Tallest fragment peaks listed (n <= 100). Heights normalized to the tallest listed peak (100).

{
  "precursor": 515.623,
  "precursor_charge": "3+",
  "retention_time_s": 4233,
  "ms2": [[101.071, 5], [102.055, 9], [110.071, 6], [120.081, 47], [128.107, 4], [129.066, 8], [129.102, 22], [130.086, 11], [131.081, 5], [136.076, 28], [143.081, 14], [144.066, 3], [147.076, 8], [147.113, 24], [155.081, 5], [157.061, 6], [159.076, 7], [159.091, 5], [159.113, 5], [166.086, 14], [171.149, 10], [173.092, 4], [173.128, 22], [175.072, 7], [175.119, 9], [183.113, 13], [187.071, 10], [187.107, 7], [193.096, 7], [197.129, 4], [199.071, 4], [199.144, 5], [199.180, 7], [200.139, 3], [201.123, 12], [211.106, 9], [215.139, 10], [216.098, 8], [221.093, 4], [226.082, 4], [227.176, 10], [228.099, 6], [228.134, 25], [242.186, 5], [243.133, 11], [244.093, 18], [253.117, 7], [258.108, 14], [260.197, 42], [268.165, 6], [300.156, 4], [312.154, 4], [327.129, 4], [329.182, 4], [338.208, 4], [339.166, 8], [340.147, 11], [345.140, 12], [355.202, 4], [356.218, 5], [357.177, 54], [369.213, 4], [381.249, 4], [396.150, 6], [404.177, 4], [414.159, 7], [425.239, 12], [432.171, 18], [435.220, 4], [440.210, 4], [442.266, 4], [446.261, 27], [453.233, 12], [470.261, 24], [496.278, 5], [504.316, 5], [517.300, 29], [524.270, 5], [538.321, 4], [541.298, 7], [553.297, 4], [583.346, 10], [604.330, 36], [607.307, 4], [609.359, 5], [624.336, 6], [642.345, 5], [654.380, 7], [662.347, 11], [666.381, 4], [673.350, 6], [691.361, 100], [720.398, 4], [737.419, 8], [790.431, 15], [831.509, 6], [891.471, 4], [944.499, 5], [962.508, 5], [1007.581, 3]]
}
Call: LNELLATVSSAGEIK 99%
Mods: none
Chemical formula: C67H117N17O24
Explained intensity: 69%
Measured neutral mass: 1543.847 Da
Peak identities:
int(AG-28): 101.071
imm(E): 102.055
int(AG): 129.066
y1-18: 129.102
y1-17: 130.086
int(SA-28): 131.081
int(SS-28): 147.076
y1: 147.113
int(AT-18): 155.081
int(SS-18): 157.061
int(SA): 159.076
int(VS-28): 159.113
int(AT): 173.092
int(TV-28): 173.128
int(SS): 175.072
int(TV-18): 183.113
int(GE): 187.071
int(VS): 187.107
int(LL-28): 199.180
a2: 200.139
int(TV): 201.123
b2-17: 211.106
int(EL-28): 215.139
int(SAG): 216.098
int(NE-18): 226.082
int(LL): 227.176
b2: 228.134
y2-18: 242.186
int(EL): 243.133
int(NE): 244.093
int(AGE): 258.108
y2: 260.197
int(GEI): 300.156
a3: 329.182
int(ELL-18): 338.208
b3-18: 339.166
b3-17: 340.147
int(SAGE): 345.140
int(ELL): 356.218
b3: 357.177
a4: 442.266
y4: 446.261
b4-17: 453.233
b4: 470.261
y5: 517.300
b5: 583.346
y6: 604.330
b6: 654.380
y7-18: 673.350
y7: 691.361
b7-18: 737.419
y8: 790.431
y9: 891.471
y10-18: 944.499
y10: 962.508

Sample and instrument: The biological source of the sample is Drosophila melanogaster. Proteins were digested with trypsin. The spectra come from Q Exactive, and fragmentation was by HCD.